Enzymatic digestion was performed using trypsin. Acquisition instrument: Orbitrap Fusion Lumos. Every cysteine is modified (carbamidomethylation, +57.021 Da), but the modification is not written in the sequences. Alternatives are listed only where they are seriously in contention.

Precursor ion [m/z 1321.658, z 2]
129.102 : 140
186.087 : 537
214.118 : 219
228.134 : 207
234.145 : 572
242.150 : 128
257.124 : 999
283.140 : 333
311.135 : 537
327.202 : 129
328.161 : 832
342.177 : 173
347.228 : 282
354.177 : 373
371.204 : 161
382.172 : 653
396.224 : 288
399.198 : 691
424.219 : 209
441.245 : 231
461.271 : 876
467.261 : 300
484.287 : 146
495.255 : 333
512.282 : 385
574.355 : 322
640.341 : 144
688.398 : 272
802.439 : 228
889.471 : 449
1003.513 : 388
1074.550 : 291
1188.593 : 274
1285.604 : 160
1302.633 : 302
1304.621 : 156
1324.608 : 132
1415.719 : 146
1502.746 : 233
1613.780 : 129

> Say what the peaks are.
129.10 (y1-H2O); 186.09 (b2); 214.12 (int. AAA); 228.13 (int. LN); 234.15 (y2); 242.15 (int. LQ); 257.12 (b3); 311.14 (b4-NH3); 327.20 (int. AAAL); 328.16 (b4); 342.18 (int. LNN); 347.23 (y3); 371.20 (a5); 382.17 (b5-NH3); 399.20 (b5); 461.27 (y4); 484.29 (a6); 495.26 (b6-NH3); 512.28 (b6); 574.36 (y5); 640.34 (b7); 688.40 (y6); 802.44 (y7); 889.47 (y8); 1003.51 (y9); 1074.55 (y10); 1188.59 (y11); 1285.60 (y12-NH3); 1302.63 (y12); 1415.72 (y13); 1502.75 (y14); 1613.78 (y15-NH3)

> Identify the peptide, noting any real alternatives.
ANAAALQGSLDQSLNNANSNNINISK (very strong, 98%)

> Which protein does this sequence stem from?
Uncharacterized protein (CTM46_03220, A0A2D3LJ10), residues 66 to 91 (not unique: other genes encoding it, 6).

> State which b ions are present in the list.
b2, b3, b4, b5, b6 and b7.